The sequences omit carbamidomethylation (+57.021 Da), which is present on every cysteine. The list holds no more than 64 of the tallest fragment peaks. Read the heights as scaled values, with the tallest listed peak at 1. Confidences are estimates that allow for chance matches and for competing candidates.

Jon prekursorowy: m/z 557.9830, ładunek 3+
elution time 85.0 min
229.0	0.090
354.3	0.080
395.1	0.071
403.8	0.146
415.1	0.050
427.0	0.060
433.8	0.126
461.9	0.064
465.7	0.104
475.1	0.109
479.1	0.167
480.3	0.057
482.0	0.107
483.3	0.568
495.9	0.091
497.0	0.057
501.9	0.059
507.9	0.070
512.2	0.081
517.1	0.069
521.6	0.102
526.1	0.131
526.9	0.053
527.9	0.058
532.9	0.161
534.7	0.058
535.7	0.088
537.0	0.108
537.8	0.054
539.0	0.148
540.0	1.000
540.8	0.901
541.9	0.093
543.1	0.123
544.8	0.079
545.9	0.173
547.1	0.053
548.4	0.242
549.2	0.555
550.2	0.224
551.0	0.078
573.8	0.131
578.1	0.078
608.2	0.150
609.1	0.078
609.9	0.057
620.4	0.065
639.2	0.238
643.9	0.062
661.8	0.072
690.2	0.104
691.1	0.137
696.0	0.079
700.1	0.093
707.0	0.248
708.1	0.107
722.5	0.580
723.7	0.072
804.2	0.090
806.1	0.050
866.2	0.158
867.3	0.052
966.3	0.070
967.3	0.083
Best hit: IDPSILGGLVVEFGQK
Reliability: very high, 99%
Other possibilities: n/a
Formula: C77H126N18O23 | Explained intensity: 39% | Backbone bonds with an ion: 8 of 15 | Residues whose order the peaks leave open: I1-D2, P3-I5, G8-L9, F13-K16
Fragment matches:
- b2, 229.0
- b4-H2O, 395.1
- y7(2+), 403.8
- b9(2+), 433.8
- y4, 479.1
- y4 isotope, 480.3
- b10(2+), 483.3
- y10(2+), 517.1
- b5, 526.1
- b5 isotope, 526.9
- b11(2+), 532.9
- y11(2+), 573.8
- y5, 608.2
- y5 isotope, 609.1
- b6, 639.2
- b13-H2O(2+), 661.8
- y6-NH3 or b14-H2O(2+), 690.2
- b7, 696.0
- y6, 707.0
- y6 isotope, 708.1
- y14(2+), 722.5
- y7, 806.1
- b9, 866.2
- b9 isotope, 867.3

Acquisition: Enzyme: trypsin. The fragments were produced by CID. Fragments were measured at unit resolution, so match them within 0.5 m/z.